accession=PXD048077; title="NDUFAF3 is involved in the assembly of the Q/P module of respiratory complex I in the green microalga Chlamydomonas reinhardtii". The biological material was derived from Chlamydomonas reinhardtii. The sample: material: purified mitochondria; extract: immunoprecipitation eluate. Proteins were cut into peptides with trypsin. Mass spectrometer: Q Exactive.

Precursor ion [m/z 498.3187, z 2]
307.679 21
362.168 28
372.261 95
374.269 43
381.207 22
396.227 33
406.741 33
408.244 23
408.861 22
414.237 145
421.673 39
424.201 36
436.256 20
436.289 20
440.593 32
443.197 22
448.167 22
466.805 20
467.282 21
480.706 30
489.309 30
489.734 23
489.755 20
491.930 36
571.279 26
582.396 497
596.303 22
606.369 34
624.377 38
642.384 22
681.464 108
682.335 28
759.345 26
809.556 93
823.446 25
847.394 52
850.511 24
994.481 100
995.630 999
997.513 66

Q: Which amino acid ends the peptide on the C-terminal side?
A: Lysine, K.

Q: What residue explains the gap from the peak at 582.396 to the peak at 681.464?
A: The two peaks differ by 99.068; this matches valine (V), residue mass 99.068.

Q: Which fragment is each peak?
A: 372.261 -> y3 | 396.227 -> b4-H2O | 414.237 -> b4 | 436.289 -> internal-PLPK | 489.309 -> precursor-H2O(2+) | 582.396 -> y5 | 606.369 -> b6-H2O | 624.377 -> b6 | 681.464 -> y6 | 809.556 -> y7 | 995.630 -> precursor

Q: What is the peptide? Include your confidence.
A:
#1 GEKVPLPKK (prob. 98%)

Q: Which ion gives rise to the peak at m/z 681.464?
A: m/z: 681.464 | Ion: y6 | Description: the last 6 residues (VPLPKK), charge 1+